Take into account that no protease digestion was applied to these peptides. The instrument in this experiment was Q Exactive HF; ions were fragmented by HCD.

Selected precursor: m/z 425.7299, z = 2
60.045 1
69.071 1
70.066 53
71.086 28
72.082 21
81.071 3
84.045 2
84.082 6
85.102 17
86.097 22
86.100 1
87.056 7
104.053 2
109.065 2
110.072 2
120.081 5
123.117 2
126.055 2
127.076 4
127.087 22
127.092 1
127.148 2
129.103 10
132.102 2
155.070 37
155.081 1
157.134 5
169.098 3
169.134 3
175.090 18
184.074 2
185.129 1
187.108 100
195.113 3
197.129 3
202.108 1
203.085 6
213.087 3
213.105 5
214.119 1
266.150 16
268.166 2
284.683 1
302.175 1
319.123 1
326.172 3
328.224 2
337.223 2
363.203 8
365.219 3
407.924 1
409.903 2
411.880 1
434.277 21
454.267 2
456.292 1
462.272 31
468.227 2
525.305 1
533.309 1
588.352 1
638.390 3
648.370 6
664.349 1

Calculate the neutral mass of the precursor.
A neutral mass of 849.445 Da follows from (m/z − 1.00728) × 2.

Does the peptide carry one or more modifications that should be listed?
No modification to report.

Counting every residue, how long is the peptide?
9 residues long.

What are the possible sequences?
AMPPAPVPA, good

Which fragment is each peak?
{"imm P": 70.066, "imm V": 72.082, "imm M": 104.053, "y(2)-18": 169.098, "int(PV-28)": 169.134, "a(2)": 175.090, "y(2)": 187.108, "int(PP)": 195.113, "int(PV)": 197.129, "b(2)": 203.085, "int(PPA)": 266.150, "y(3)-18": 268.166, "int(PPAP)": 363.203, "y(4)-18": 365.219, "y(5)": 454.267, "int(PPAPV)": 462.272, "b(5)": 468.227, "y(7)": 648.370, "b(7)": 664.349}

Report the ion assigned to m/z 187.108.
Identity of m/z 187.108: y(2) - the last 2 residues (PA), charge 1+.

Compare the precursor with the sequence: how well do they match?
m/z (calc) = 425.7282; error = +4.0 ppm.

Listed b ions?
b2, b5 and b7.

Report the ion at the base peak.
m/z 187.108 is identified as y(2), representing the last 2 residues (PA), charge 1+.